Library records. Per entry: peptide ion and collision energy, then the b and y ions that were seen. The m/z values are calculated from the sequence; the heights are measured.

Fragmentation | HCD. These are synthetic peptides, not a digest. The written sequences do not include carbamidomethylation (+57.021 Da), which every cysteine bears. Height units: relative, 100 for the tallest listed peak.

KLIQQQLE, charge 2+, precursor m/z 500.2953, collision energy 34
148.060 100 y1
242.186 14 b2
261.145 47 y2
306.197 31 b5^2
355.270 49 b3
389.203 3 y3
426.769 1 b7^2
483.329 27 b4
517.262 2 y4
611.388 27 b5
739.446 41 b6
852.530 8 b7

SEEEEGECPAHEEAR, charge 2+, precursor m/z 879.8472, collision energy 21
175.119 17 y1
217.082 18 b2
246.156 35 y2
346.124 21 b3
375.199 23 y3
504.241 42 y4
578.246 27 y10^2
604.210 38 b5
641.300 31 y5
642.767 31 y11^2
707.289 40 y12^2
771.810 71 y13^2
790.274 38 b7
809.390 100 y7
950.304 30 b8
969.421 96 y8
1155.485 62 y10
1255.453 19 b11
1384.496 23 b12
1513.538 26 b13

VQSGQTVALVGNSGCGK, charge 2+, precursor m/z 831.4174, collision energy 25
147.113 2 y1
204.134 6 y2
228.134 41 b2
315.166 10 b3
364.165 4 y3
372.188 5 b4
421.186 8 y4
500.246 11 b5
508.218 10 y5
601.294 12 b6
622.261 10 y6
679.283 93 y7
700.362 20 b7
717.854 6 y15^2
771.400 8 b8
778.351 47 y8
781.883 7 y16^2
884.484 10 b9
891.435 40 y9
962.472 100 y10
983.552 11 b10
1040.573 2 b11
1061.541 26 y11
1162.589 31 y12
1290.647 7 y13
1347.669 13 y14
1434.701 47 y15

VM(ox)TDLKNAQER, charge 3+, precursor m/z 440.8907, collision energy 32
175.119 19 y1
247.111 11 b2
304.162 8 y2
348.159 2 b3
373.201 17 y6^2
429.743 21 y7^2
432.220 16 y3
463.186 7 b4
487.257 11 y8^2
503.257 40 y4
537.781 21 y9^2
576.270 2 b5
611.298 23 y10^2
617.300 100 y5
745.395 32 y6
858.479 15 y7
973.506 10 y8
1074.554 2 y9

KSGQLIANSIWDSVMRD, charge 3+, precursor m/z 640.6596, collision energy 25
134.045 9 y1
290.146 6 y2
349.713 1 b7^2
401.214 2 b4
406.735 2 b8^2
421.186 18 y3
450.251 31 b9^2
454.700 35 y7^2
506.793 6 b10^2
511.242 5 y8^2
514.298 9 b5
520.255 10 y4
599.833 11 b11^2
607.287 28 y5
627.382 14 b6
647.298 2 y11^2
657.346 5 b12^2
698.420 9 b7
700.862 3 b13^2
722.314 56 y6
812.462 7 b8
893.967 3 b16^2
899.495 34 b9
908.393 100 y7
1012.579 34 b10
1021.477 5 y8

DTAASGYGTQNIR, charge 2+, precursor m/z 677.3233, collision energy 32
175.119 18 y1
217.082 25 b2
288.119 64 b3
288.203 7 y2
359.156 23 b4
402.246 12 y3
426.222 4 y7^2
446.188 6 b5
498.249 2 y9^2
503.210 5 b6
530.305 12 y4
631.352 16 y5
666.273 2 b7
688.374 86 y6
851.437 34 y7
908.458 75 y8
995.490 100 y9
1066.528 37 y10
1137.565 12 y11

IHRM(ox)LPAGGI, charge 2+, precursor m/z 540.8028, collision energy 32
132.102 47 y1
189.123 37 y2
246.145 17 y3
251.150 33 b2
317.182 9 y4
334.189 87 b5^2
382.715 49 b6^2
407.251 15 b3
414.235 91 y5
418.234 47 b7^2
446.745 36 b8^2
475.255 47 b9^2
484.261 98 y9^2
527.319 7 y6
554.287 31 b4
667.371 100 b5
764.424 2 b6
830.455 44 y8
835.461 23 b7
892.482 21 b8
949.504 27 b9
967.514 16 y9

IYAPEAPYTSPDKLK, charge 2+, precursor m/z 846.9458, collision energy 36
147.113 9 y1
260.197 8 y2
277.155 63 b2
348.192 8 b3
388.292 13 y3
524.787 12 y9^2
560.306 7 y10^2
600.372 44 y5
673.354 7 y12^2
687.404 23 y6
708.872 2 y13^2
788.451 25 y7
951.515 14 y8
1048.567 100 y9
1119.604 29 y10
1248.647 12 y11
1345.700 31 y12
1416.737 7 y13

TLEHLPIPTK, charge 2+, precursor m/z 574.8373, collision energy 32
147.113 27 y1
215.139 22 b2
248.160 15 y2
344.182 3 b3
345.213 100 y3
403.250 17 y7^2
451.261 2 b8^2
458.297 3 y4
467.771 15 y8^2
481.241 26 b4
524.313 6 y9^2
555.350 47 y5
594.325 52 b5
668.434 22 y6
691.377 13 b6
804.461 34 b7
805.493 26 y7
934.536 22 y8
1002.562 3 b9

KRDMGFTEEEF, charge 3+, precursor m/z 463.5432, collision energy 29
166.086 100 y1
295.129 2 y2
368.184 2 b6^2
400.230 2 b3
418.708 9 b7^2
483.229 25 b8^2
531.271 3 b4
547.750 49 b9^2
588.292 2 b5
612.272 50 b10^2
735.361 7 b6
836.408 5 b7
965.451 6 b8
1094.494 4 b9

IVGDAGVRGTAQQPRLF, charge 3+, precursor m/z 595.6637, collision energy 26
213.160 14 b2
532.324 2 y4
665.373 4 y12^2
700.891 11 y13^2
758.405 4 y14^2
786.916 100 y15^2
836.450 19 y16^2

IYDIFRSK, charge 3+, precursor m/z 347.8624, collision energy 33
147.113 16 y1
234.145 13 y2
269.161 2 y4^2
325.703 9 y5^2
383.216 4 y6^2
390.246 16 y3
392.182 2 b3
464.748 2 y7^2
537.314 100 y4
650.398 62 y5
765.425 73 y6

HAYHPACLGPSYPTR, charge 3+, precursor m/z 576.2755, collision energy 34
175.119 42 y1
209.103 25 b2
255.116 8 b4^2
303.643 16 b5^2
339.161 43 b6^2
360.687 16 y6^2
372.167 21 b3
373.219 28 y3
419.177 48 b7^2
475.719 6 b8^2
509.226 72 b4
536.283 16 y4
623.315 29 y5
677.315 14 b6
720.367 57 y6
777.389 100 y7
837.346 5 b7
890.473 33 y8
1050.504 31 y9
1121.541 5 y10
1218.594 12 y11

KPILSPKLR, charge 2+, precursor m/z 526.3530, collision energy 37
175.119 36 y1
226.155 22 b2
288.203 2 y2
300.695 3 y5^2
339.239 12 b3
357.237 2 y6^2
413.779 4 y7^2
452.323 5 b4
462.305 32 y8^2
513.351 28 y4
539.355 3 b5
600.383 49 y5
713.467 89 y6
826.551 51 y7
923.604 100 y8